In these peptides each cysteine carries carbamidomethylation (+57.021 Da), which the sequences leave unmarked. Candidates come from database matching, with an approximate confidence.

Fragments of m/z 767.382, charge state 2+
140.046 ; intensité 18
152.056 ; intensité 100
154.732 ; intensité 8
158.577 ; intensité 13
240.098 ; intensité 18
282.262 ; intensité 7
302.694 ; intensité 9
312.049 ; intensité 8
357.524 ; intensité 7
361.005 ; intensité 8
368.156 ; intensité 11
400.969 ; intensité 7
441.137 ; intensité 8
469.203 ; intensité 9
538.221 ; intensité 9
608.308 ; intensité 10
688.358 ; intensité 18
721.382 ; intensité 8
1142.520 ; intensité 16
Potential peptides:
#1 (pyro)-QQQTSGTVLSNM(ox)IK | highly likely
Elemental formula: C63H108N18O24S | Calculated monoisotopic mass: 1532.7505 Da | From protein: Ribosome biogenesis protein NSA2 homolog (CELE_W09C5.1, G5EFH0) | Location: 93-106
Assignments: y5+ = 608.31, b2+ +(pyro)-QQ = 240.10, b3+ +Q = 368.16, b4+ +T = 469.20, b5-H2O+ = 538.22

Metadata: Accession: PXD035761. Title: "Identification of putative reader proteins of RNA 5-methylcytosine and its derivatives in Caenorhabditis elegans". Organism of origin: Caenorhabditis elegans. Conditions of this sample: material: whole worm lysate, RNA bait pulldown; time: gravid adult; medium: NGM plates with E. coli HB101. The enzyme used for digestion was trypsin. Instrument used: Q Exactive. The software merged each recognised isotope cluster into one peak at charge 1.